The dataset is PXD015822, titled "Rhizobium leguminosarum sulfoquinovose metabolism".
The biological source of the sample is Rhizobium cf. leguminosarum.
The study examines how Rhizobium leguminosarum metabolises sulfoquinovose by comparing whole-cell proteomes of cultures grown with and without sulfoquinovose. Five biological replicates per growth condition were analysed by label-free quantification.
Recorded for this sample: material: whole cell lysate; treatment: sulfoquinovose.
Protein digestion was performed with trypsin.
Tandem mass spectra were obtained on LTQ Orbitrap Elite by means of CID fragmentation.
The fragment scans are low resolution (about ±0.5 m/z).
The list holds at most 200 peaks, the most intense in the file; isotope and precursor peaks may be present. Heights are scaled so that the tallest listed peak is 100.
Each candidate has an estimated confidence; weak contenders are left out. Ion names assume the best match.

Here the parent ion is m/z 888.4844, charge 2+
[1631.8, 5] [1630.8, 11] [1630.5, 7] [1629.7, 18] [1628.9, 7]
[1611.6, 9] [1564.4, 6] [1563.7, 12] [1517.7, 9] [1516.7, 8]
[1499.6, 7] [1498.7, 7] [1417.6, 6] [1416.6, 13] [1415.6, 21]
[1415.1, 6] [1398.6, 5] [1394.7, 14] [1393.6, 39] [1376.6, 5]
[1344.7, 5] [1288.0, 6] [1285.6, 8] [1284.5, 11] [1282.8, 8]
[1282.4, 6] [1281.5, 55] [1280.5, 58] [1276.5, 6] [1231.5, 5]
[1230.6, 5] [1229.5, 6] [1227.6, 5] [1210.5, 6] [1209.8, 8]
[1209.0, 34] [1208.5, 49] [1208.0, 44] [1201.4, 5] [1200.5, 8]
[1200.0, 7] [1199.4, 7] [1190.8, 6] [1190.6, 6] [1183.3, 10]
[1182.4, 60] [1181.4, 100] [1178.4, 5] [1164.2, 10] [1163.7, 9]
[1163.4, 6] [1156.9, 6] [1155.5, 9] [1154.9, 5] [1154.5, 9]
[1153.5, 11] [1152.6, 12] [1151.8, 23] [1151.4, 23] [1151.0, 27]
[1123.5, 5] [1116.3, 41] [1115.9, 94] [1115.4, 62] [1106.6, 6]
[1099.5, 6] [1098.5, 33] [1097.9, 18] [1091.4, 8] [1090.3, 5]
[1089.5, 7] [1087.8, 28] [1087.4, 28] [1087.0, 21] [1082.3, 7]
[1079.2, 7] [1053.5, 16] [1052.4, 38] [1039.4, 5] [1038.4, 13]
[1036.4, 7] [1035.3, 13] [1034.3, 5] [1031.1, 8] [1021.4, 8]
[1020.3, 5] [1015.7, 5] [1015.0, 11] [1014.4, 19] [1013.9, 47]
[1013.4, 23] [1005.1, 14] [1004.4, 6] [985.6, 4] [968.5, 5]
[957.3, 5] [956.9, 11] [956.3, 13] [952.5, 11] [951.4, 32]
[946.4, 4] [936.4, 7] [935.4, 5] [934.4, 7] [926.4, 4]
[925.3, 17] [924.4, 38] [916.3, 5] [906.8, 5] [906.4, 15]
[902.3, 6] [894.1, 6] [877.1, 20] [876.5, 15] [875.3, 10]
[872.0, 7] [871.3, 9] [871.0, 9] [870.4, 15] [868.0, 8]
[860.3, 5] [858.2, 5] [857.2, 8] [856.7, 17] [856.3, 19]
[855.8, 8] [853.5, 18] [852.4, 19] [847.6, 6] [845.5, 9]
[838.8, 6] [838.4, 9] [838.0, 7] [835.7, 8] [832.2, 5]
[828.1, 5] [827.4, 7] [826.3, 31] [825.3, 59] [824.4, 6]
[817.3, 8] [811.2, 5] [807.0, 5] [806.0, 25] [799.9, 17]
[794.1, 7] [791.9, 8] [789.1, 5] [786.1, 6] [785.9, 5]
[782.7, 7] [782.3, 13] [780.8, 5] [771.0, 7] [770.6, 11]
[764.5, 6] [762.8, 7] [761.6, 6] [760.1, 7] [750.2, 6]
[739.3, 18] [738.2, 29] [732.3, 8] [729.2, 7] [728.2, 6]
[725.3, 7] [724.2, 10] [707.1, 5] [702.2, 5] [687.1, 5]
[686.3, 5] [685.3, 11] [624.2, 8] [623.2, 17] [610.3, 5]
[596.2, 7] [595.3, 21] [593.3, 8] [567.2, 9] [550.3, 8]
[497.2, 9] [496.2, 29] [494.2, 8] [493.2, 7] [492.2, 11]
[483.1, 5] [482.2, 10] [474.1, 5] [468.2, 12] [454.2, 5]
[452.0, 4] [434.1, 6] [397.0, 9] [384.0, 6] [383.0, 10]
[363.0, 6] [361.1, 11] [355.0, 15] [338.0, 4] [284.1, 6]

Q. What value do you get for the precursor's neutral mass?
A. The m/z less the proton mass (1.00728), all multiplied by 2, is 1774.954 Da.

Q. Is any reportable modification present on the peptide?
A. Modifications to report: none.

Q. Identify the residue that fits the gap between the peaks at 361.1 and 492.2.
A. The two peaks differ by 131.1; this matches methionine (M), residue mass 131.0.

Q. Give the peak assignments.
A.
* 361.1 = y3+ +TIK
* 492.2 = y4+ +M
* 623.2 = y5+ +M
* 738.2 = y6+ +D
* 825.3 = y7+ +S
* 924.4 = y8+ +V
* 1052.4 = y9+ +Q
* 1181.4 = y10+ +E
* 1280.5 = y11+ +V
* 1393.6 = y12+ +L
* 1563.7 = y14+ +GL
* 782.3 = y14++
* 383.0 = b4+
* 496.2 = b5+ +L
* 595.3 = b6+ +V
* 724.2 = b7+ +E
* 852.4 = b8+ +Q
* 951.4 = b9+ +V
* 1038.4 = b10+ +S
* 1284.5 = b12+ +DM
* 1415.6 = b13+ +M
* 1516.7 = b14+ +T
* 1629.7 = b15+ +I
* 906.4 = y8-H2O+
* 1163.4 = y10-H2O+
* 934.4 = b9-NH3+
* 1021.4 = b10-NH3+
* 1398.6 = b13-NH3+
* 1498.7 = b14-H2O+
* 468.2 = a5+
* 567.2 = a6+
* 497.2 = b5+ 13C
* 596.2 = b6+ 13C
* 624.2 = y5+ 13C
* 739.3 = y6+ 13C
* 826.3 = y7+ 13C
* 925.3 = y8+ 13C
* 935.4 = b9-NH3+ 13C
* 952.5 = b9+ 13C
* 1039.4 = b10+ 13C
* 1053.5 = y9+ 13C
* 1182.4 = y10+ 13C
* 1281.5 = y11+ 13C
* 1285.6 = b12+ 13C
* 1394.7 = y12+ 13C
* 1416.6 = b13+ 13C
* 1517.7 = b14+ 13C

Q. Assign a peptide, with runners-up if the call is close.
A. LVGLLVEQVSDMMTIK [99%]

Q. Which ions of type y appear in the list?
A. y3, y4, y5, y6, y7, y8, y9, y10, y11, y12 and y14.

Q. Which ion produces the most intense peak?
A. m/z: 1181.4 | Ion: y10+ | Description: the last 10 residues (EQVSDMMTIK), charge 1+

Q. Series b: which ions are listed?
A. b4, b5, b6, b7, b8, b9, b10, b12, b13, b14 and b15.